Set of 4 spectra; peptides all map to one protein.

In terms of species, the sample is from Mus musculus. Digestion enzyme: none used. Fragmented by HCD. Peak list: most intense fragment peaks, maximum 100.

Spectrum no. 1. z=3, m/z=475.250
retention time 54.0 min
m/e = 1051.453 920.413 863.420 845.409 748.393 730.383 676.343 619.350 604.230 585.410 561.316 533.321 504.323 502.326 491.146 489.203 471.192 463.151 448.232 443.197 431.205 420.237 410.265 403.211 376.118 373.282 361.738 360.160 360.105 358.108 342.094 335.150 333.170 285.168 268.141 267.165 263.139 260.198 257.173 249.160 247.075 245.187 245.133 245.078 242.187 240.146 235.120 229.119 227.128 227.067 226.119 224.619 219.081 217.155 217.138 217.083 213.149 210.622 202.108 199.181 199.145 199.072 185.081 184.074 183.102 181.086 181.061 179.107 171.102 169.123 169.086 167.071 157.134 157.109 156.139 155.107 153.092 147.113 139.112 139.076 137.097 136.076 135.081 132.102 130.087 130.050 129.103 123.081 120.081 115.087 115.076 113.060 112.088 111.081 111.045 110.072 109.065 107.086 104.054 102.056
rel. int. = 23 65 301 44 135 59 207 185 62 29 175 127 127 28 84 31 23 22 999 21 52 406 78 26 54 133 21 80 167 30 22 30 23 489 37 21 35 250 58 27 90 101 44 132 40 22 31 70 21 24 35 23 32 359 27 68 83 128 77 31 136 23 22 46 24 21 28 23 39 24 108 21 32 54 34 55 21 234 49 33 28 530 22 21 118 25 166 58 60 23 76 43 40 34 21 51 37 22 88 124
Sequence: RQYLDEDMLLK, probability 99%
Fragment matches:
147.113  y1
260.198  y2
373.282  y3
504.323  y4
619.350  y5
748.393  y6
863.420  y7
285.168  b2
448.232  b3
224.619  b3++
561.316  b4
676.343  b5
920.413  b7
1051.453  b8
129.103  y1-H2O
130.087  y1-NH3
242.187  y2-H2O
730.383  y6-H2O
845.409  y7-H2O
268.141  b2-NH3
431.205  b3-NH3
257.173  a2
420.237  a3
533.321  a4
217.083  DE-CO internal
217.138  ML-CO internal
219.081  DM-CO internal
227.067  DE-H2O internal
229.119  LD internal
245.078  DE internal
245.133  ML internal
247.075  DM internal
342.094  DED-H2O internal
358.108  EDM-H2O internal
360.105  DED internal
360.160  DML internal
376.118  EDM internal
489.203  EDML internal
491.146  DEDM internal
102.056  imm. E
104.054  imm. M
112.088  imm. R-NH3
136.076  imm. Y

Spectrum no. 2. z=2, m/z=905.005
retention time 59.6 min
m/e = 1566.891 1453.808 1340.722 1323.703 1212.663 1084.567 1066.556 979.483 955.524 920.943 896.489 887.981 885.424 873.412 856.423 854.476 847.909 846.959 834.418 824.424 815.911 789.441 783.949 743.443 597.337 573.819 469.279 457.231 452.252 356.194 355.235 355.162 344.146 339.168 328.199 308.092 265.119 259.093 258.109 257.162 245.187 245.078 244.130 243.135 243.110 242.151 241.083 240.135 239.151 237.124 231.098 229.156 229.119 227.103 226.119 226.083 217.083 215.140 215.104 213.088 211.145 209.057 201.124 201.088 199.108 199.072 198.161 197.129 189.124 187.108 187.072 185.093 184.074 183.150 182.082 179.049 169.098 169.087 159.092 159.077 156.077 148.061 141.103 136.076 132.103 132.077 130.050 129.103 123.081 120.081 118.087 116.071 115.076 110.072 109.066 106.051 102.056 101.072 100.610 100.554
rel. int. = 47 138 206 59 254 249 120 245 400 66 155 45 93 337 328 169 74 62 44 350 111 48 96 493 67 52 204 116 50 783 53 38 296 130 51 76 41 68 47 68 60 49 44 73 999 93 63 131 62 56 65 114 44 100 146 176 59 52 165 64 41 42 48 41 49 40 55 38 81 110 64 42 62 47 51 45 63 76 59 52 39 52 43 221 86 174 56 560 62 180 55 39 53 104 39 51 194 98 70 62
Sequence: NQLLQKEPDLRLENV, probability 99%
Fragment matches:
118.087  y1
743.443  y6
955.524  y8
1084.567  y9
1212.663  y10
1340.722  y11
1453.808  y12
1566.891  y13
783.949  y13++
243.110  b2
356.194  b3
469.279  b4
597.337  b5
854.476  b7
1066.556  b9
789.441  b13++
215.104  y2-NH3
344.146  y3-NH3
457.231  y4-NH3
1323.703  y11-NH3
226.083  b2-NH3
339.168  b3-NH3
452.252  b4-NH3
328.199  a3
896.489  precursor-NH3++
185.093  PD-CO internal
199.108  EP-CO internal
201.124  DL-CO internal
213.088  PD internal
215.140  LE-CO internal
227.103  EP internal
229.119  DL internal
242.151  QL internal
243.135  LE internal
257.162  QK internal
355.235  QLL internal
101.072  imm. Q
102.056  imm. E

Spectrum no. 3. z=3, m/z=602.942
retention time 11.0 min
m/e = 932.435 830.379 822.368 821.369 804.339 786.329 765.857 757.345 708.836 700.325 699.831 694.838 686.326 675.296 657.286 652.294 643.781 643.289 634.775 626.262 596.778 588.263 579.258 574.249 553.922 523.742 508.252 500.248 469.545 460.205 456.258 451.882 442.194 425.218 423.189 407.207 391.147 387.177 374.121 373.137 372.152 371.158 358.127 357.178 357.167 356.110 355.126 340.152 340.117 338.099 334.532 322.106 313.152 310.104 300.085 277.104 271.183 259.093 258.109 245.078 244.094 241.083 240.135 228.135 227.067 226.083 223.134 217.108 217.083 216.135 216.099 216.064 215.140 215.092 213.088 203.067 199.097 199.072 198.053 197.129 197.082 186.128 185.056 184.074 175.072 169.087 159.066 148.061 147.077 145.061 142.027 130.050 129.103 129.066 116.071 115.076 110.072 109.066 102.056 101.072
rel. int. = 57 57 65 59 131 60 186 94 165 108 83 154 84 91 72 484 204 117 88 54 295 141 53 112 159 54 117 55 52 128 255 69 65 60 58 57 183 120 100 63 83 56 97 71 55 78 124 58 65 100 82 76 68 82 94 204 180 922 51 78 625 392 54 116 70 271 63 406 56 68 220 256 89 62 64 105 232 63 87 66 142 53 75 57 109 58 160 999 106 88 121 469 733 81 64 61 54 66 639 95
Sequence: DSKENTEKNEQINEE, probability 99%
Fragment matches:
148.061  y1
277.104  y2
391.147  y3
203.067  b2
460.205  b4
574.249  b5
675.296  b6
804.339  b7
932.435  b8
523.742  b9++
588.263  b10++
652.294  b11++
708.836  b12++
765.857  b13++
830.379  b14++
130.050  y1-H2O
259.093  y2-H2O
373.137  y3-H2O
374.121  y3-NH3
185.056  b2-H2O
313.152  b3-H2O
442.194  b4-H2O
657.286  b6-H2O
786.329  b7-H2O
579.258  b10-H2O++
643.289  b11-H2O++
643.781  b11-NH3++
699.831  b12-H2O++
700.325  b12-NH3++
757.345  b13-NH3++
821.369  b14-H2O++
175.072  a2
357.178  INE internal
372.152  NEQ internal
500.248  KNEQ internal
101.072  imm. Q
102.056  imm. E

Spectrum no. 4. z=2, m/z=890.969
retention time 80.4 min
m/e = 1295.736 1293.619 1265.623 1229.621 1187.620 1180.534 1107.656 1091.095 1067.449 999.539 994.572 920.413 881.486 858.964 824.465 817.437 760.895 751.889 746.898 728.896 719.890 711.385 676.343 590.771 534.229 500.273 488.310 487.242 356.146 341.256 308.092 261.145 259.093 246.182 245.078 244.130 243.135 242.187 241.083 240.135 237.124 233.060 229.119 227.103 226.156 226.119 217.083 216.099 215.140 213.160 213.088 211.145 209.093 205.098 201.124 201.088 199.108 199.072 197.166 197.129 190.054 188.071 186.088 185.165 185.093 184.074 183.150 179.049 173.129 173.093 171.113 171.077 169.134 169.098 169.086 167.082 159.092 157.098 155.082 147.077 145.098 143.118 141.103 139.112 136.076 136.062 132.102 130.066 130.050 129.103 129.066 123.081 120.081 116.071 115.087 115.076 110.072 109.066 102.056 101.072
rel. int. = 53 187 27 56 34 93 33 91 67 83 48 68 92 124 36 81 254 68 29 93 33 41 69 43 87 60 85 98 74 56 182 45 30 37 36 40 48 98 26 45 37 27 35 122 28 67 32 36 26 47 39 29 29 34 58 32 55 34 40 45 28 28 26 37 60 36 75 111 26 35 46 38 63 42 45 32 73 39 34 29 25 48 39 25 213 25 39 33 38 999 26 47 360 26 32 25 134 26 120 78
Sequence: RQYLDEDM[Oxidation]LLKVLE, probability 99%
Fragment matches:
261.145  y2
488.310  y4
676.343  b5
920.413  b7
1067.449  b8
534.229  b8++
1180.534  b9
590.771  b9++
1293.619  b10
760.895  b12++
817.437  b13++
130.050  y1-H2O
243.135  y2-H2O
1229.621  b10-CH4SO
751.889  b12-H2O++
1265.623  a10
858.964  precursor-CH4SO++
341.256  LKV internal
101.072  imm. Q
102.056  imm. E
136.076  imm. Y
Likely interfering peptide: LRPTLNELGISTPEEL/2 at m/z 891.49, with y1 132.102, y4 487.242, b7 824.465, b9 994.572, b10 1107.656, b12 1295.736

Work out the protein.
Secretogranin-2 (Scg2, Q03517).

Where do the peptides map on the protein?
NQLLQKEPDLRLENV (33-47), DSKENTEKNEQINEE (269-283), RQYLDEDMLLK (582-592), RQYLDEDMLLKVLE (582-595).

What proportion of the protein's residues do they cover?
44 of 617 residues; coverage 7%.